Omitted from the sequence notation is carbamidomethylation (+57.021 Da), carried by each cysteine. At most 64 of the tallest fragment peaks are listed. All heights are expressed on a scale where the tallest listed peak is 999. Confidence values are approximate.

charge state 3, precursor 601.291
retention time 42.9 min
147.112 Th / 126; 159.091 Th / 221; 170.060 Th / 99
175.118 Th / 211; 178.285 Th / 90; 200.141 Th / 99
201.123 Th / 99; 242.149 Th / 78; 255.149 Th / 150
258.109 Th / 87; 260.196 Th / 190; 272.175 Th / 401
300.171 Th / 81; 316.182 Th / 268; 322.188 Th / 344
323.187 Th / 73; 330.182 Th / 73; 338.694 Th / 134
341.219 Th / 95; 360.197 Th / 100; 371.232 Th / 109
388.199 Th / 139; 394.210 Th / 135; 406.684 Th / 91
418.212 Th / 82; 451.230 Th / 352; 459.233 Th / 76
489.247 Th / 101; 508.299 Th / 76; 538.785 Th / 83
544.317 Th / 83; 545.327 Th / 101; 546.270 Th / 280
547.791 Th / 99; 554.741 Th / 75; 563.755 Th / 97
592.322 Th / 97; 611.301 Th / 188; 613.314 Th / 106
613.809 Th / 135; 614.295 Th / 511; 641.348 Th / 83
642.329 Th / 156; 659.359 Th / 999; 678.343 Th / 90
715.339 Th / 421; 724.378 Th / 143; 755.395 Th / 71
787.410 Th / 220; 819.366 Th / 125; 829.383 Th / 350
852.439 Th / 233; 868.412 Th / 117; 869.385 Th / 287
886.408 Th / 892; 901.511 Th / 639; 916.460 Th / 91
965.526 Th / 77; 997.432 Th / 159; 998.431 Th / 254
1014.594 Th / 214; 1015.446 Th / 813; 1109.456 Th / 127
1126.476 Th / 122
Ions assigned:
y1 +R: 175.118
y2 +F: 322.188
y3 +E: 451.230
y4 +Y: 614.295
y5 +T: 715.339
y6 +N: 829.383
y7 +G: 886.408
y8 +E: 1015.446
b3 +CKV: 388.199
b4 +T: 489.247
b5 +G: 546.270
b6 +L: 659.359
b6++: 330.182
b7 +Q: 787.410
b7++: 394.210
b8 +E: 916.460
y6-NH3++: 406.684
y7-NH3: 869.385
y8-H2O: 997.432
y8-NH3: 998.431
y9-NH3: 1126.476
b6-H2O: 641.348
b6-NH3: 642.329
internal VT: 201.123
internal LQ: 242.149
internal QE: 258.109
Interpretation: CKVTGLQEGNTYEFR 0.99
Modifications: only the fixed ones
Cleavages seen: 12 of 14
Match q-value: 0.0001
Protein's organism: Mus musculus
Order not shown by the fragments: C1-V3

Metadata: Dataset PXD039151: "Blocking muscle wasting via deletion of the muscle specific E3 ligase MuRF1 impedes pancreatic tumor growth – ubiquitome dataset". The sample originates from Mus musculus. Experimental condition: material: tibialis anterior muscle (pooled); extract: diGly (K-ε-GG) ubiquitin remnant peptide enrichment. The digestion used trypsin. Spectra were recorded on Orbitrap Fusion Lumos using HCD fragmentation.